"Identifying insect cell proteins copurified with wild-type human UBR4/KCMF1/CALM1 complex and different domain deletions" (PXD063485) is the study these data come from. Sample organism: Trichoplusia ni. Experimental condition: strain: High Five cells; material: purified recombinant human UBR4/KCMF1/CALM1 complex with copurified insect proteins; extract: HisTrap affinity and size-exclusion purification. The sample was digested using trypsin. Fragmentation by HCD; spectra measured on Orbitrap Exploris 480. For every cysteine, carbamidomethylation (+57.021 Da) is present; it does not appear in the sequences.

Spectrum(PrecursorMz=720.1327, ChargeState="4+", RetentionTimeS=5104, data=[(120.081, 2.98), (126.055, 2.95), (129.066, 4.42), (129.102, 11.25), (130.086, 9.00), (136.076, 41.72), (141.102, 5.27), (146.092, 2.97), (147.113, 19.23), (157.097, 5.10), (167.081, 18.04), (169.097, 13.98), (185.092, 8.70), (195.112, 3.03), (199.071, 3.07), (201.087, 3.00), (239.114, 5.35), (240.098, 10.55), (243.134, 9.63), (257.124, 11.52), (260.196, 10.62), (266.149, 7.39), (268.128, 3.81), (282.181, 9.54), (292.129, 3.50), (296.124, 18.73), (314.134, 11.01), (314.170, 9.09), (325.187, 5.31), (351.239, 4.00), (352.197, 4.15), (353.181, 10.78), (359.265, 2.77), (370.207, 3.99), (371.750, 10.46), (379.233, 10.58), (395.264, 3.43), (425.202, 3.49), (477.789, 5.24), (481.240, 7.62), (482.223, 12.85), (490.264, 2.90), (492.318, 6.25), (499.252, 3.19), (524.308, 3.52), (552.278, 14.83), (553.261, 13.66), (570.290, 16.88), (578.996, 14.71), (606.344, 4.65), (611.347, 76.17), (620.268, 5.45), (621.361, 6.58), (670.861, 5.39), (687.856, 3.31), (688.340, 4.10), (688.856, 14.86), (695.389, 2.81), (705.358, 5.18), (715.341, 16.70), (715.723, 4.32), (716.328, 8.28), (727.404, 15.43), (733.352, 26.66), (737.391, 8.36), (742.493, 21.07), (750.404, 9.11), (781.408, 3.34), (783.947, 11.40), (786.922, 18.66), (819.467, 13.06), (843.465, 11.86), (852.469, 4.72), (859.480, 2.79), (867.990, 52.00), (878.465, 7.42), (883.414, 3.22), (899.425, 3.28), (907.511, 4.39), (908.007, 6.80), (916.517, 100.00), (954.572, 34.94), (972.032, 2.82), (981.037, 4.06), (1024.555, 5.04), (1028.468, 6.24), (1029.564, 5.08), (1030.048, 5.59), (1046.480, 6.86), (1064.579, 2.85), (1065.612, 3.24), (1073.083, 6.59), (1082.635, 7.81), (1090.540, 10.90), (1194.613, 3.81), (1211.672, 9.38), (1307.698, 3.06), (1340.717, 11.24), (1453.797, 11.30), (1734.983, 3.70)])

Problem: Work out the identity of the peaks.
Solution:
147.113	y1 +K
260.196	y2 +I
359.265	y3 +V
742.493	y6 +QRV
371.750	y6(2+)
954.572	y8 +PD
477.789	y8(2+)
1082.635	y9 +Q
1211.672	y10 +E
606.344	y10(2+)
1340.717	y11 +E
670.861	y11(2+)
1453.797	y12 +L
727.404	y12(2+)
783.947	y13(2+) +I
819.467	y14(2+) +A
1734.983	y15 +P
867.990	y15(2+)
578.996	y15(3+)
916.517	y16(2+) +P
611.347	y16(3+)
981.037	y17(2+) +E
1024.555	y18(2+) +S
1073.083	y19(2+) +P
715.723	y19(3+)
257.124	b2 +QQ
370.207	b3 +I
499.252	b4 +E
570.290	b5 +A
733.352	b6 +Y
1046.480	b9 +PSE
129.102	y1-H2O
130.086	y1-NH3
1065.612	y9-NH3
859.480	y15-NH3(2+)
907.511	y16-H2O(2+)
908.007	y16-NH3(2+)
972.032	y17-H2O(2+)
239.114	b2-H2O
240.098	b2-NH3
352.197	b3-H2O
353.181	b3-NH3
481.240	b4-H2O
482.223	b4-NH3
552.278	b5-H2O
553.261	b5-NH3
715.341	b6-H2O
716.328	b6-NH3
899.425	b8-H2O
1028.468	b9-H2O
705.358	a6
141.102	int(PA-CO)
157.097	int(PS-CO)
167.081	int(PS-H2O)
169.097	int(PA)
185.092	int(PS)
195.112	int(PP)
201.087	int(EA)
243.134	int(IE)
266.149	int(PPA)
282.181	int(PAI)
296.124	int(PSE-H2O)
314.134	int(PSE)
314.170	int(IEA)
379.233	int(PPAI)
395.264	int(PAIL)
492.318	int(PPAIL)
524.308	int(PAILE)
621.361	int(PPAILE)
136.076	imm. Y

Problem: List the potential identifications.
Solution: QQIEAYPSEPPAILEEQPDQRVVIK
Chance of being right: 99%

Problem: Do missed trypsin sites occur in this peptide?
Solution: 1 missed: after R21.

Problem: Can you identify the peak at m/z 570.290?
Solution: You are looking at b5 at m/z 570.290, which corresponds to the first 5 residues (QQIEA), charge 1+.

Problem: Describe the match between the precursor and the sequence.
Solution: Computed m/z 720.1303, giving +3.4 ppm error.

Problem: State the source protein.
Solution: SWI/SNF-related matrix-associated actin-dependent regulator of chromatin subfamily B member 1-A isoform X1 (LOC113503098, A0A7E5WKR5), residues 230 to 254.